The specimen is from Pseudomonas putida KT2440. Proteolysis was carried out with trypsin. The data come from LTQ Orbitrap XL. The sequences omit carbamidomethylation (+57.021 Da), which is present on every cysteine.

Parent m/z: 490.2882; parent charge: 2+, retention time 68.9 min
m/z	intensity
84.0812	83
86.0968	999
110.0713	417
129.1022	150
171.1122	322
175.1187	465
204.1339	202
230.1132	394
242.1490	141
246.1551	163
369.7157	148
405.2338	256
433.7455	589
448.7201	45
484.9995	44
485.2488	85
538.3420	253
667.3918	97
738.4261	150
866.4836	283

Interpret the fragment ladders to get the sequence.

Precursor record: m/z 490.2882 | charge 2+ | neutral mass 978.562 Da.

y series (read from the C-terminus; start 19.018, water plus a proton):
y1 175.1187: +156.1009 = R
y? 538.3420: +363.2233 = residues left unassigned
y? 667.3918: +129.0498 = E
y? 738.4261: +71.0343 = A
y? 866.4836: +128.0575 = possibly Q, or A + G (order not shown)
MH+ minus the last y ion: 113.09 = L/I

The b series goes from the N-terminus, and its starting value is a proton (1.007):
b2 171.1122: +170.1049 = possibly A + V, or G + L/I (order not shown)
b3 242.1490: +71.0368 = A

Between the cleavages of b 171.1122 and y 866.4836, by the precursor mass: 57.02 = G

Partial sequence: LGAAE<gap 363.2233>R. L = Leu or Ile.

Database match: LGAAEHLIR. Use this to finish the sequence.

363.2233: HLI, 363.227 by calculation
Whole peptide: calculated 978.561 Da, measured 978.562.

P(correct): 99%
Peak annotations: 175.1187 (y1 +R), 538.3420 (y4 +HLI), 667.3918 (y5 +E), 738.4261 (y6 +A), 369.7157 (y6++), 405.2338 (y7++ +A), 866.4836 (y8 +G), 433.7455 (y8++), 171.1122 (b2 +LG), 242.1490 (b3 +A), 86.0968 (L/I immonium), 110.0713 (H immonium)